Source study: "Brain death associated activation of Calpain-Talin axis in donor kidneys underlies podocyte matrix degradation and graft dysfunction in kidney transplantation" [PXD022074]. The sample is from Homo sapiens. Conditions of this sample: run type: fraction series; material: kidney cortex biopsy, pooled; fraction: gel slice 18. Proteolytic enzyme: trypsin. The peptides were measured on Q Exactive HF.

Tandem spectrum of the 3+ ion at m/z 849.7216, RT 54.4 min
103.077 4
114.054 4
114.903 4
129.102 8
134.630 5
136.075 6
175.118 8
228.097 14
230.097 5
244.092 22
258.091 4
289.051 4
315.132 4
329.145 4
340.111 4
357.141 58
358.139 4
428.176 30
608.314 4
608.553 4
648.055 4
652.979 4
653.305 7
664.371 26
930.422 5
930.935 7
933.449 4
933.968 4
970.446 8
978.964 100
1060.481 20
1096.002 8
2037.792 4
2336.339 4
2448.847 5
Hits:
  (ac)-ANEAYPC(cam)PC(cam)DIGHRLEYGGLGR (good, 90%)
Calculated mass: 2546.1431 Da | Mass error: -0.0 ppm | Explained intensity: 80% | Bond coverage: 8 of 21 | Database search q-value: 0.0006 | Protein match: Carboxymethylenebutenolidase homolog (CMBL, Q96DG6) | Position in protein: 2-23 | Neutral mass: 2546.143 Da | Order not shown by the fragments: C7-D10, I11-G21
Annotated peaks:
103.077 4 n/a
114.054 4 b1
114.903 4 n/a
129.102 8 n/a
134.630 5 n/a
136.075 6 imm Y
175.118 8 y1
228.097 14 b2
230.097 5 int PC(cam)-CO
244.092 22 int NE
258.091 4 int PC(cam)
289.051 4 n/a
315.132 4 n/a
329.145 4 a3
340.111 4 b3-NH3
357.141 58 b3
358.139 4 n/a
428.176 30 b4
608.314 4 n/a
608.553 4 n/a
648.055 4 n/a
652.979 4 n/a
653.305 7 n/a
664.371 26 y12++
930.422 5 y16++
930.935 7 n/a
933.449 4 n/a
933.968 4 n/a
970.446 8 y17-NH3++
978.964 100 y17++
1060.481 20 y18++
1096.002 8 y19++
2037.792 4 n/a
2336.339 4 n/a
2448.847 5 n/a